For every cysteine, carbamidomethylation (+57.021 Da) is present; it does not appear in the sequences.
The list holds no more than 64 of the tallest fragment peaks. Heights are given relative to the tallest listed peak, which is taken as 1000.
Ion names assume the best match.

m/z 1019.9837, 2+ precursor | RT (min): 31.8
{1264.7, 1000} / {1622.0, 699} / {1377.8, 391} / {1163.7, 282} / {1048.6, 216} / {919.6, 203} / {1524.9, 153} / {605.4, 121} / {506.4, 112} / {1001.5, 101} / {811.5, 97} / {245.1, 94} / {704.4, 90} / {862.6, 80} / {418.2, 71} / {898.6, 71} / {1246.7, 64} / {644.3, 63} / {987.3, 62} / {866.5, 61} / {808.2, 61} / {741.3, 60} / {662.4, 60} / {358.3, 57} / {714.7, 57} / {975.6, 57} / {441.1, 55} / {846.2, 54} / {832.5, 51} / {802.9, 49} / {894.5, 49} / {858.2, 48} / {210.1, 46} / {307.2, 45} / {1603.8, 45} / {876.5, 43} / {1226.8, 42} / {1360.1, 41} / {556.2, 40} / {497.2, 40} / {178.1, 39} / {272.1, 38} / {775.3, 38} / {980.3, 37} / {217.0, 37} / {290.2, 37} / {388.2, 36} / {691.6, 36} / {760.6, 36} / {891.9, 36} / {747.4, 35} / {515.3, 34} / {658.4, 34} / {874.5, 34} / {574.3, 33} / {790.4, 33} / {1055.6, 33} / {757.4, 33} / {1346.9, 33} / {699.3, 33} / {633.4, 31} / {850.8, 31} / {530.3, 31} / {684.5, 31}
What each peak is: 506.4: y4, 605.4: y5 +V, 704.4: y6 +V, 832.5: y7 +Q, 919.6: y8 +S, 1048.6: y9 +E, 1163.7: y10 +D, 1264.7: y11 +T, 1377.8: y12 +I, 1524.9: y13 +F, 1622.0: y14 +P, 811.5: y14++, 290.2: b3 +SSD, 418.2: b4 +Q, 515.3: b5 +P, 662.4: b6 +F, 775.3: b7 +I, 876.5: b8 +T, 388.2: y3-NH3, 1246.7: y11-H2O, 1603.8: y14-H2O, 272.1: b3-H2O, 497.2: b5-H2O, 644.3: b6-H2O, 757.4: b7-H2O, 747.4: a7
Candidate: SSDQPFITDESQVVTETR (99%)
Modified residues: none; Calculated mass: 2037.9491 Da; Cleavages seen: 12 of 17; Neutral mass: 2037.953 Da

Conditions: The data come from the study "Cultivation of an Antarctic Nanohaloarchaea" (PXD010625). Sample conditions: run type: fraction series; organism: Candidatus Nanohaloarchaeum antarcticus with Halorubrum lacusprofundi (enrichment co-culture); material: cells (whole cell protein extract); extract: SDS-PAGE gel slice, in-gel trypsin digest; fraction: gel slice above 315 kDa. Proteolysis: trypsin. Mass spectrometer: Orbitrap Fusion Lumos. Fragment tolerance: 0.5 m/z.